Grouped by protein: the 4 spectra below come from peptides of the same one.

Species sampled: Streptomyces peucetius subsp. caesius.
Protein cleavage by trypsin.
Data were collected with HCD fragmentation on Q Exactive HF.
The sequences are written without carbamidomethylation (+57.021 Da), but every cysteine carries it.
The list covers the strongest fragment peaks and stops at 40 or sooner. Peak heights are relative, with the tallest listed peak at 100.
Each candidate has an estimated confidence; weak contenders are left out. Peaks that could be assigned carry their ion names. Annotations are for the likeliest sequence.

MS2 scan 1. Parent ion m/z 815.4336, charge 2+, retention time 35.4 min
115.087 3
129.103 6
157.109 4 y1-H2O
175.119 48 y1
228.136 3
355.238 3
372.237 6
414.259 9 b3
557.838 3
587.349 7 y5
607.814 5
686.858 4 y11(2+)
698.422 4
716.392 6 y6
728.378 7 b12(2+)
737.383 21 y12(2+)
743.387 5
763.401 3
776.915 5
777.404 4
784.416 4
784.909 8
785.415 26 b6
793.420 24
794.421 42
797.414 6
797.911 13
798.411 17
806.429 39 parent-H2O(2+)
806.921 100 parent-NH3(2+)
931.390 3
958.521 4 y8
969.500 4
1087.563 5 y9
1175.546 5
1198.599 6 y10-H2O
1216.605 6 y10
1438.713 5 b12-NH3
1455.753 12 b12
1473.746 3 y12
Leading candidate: RTREELEEVLAER
Match confidence: 0.99
Alternatives: n/a

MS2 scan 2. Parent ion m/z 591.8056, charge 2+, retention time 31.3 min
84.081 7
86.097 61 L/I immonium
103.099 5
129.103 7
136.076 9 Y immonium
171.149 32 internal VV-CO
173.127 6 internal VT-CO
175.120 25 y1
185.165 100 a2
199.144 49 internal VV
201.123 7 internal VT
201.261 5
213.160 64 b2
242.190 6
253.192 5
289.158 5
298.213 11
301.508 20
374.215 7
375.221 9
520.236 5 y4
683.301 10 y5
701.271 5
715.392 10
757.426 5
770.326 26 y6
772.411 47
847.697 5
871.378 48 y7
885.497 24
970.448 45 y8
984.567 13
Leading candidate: LVVTSYETDR
Match confidence: 0.99
Alternatives: n/a

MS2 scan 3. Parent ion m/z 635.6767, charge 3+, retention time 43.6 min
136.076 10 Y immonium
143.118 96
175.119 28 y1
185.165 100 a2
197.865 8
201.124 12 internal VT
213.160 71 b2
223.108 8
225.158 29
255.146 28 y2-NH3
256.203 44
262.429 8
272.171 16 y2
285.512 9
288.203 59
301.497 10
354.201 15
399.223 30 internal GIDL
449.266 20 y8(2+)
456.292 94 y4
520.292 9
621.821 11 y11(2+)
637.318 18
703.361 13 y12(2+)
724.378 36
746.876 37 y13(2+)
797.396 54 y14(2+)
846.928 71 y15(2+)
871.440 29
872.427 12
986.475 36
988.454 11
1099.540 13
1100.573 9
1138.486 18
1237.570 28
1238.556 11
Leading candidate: LVVTSYETDRGIDLAPR
Match confidence: 0.99
Alternatives: n/a

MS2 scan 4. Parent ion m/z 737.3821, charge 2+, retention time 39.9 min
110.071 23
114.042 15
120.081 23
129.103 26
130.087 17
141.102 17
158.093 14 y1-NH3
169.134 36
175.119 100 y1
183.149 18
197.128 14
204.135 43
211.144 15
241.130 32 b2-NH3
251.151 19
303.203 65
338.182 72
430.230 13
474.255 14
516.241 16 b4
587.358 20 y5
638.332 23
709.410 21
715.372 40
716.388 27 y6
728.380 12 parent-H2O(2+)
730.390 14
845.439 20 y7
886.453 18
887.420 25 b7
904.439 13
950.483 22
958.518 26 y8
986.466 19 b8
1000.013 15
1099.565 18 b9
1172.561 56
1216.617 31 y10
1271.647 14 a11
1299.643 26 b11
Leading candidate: TREELEEVLAER
Match confidence: 0.99
Alternatives: n/a

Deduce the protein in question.
RNA polymerase-binding protein RbpA (rbpA, A0ABY6I4U8).

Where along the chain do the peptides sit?
LVVTSYETDR (11-20), LVVTSYETDRGIDLAPR (11-27), RTREELEEVLAER (90-102), TREELEEVLAER (91-102).

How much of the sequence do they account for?
They account for 30 of the protein's 124 residues (24%).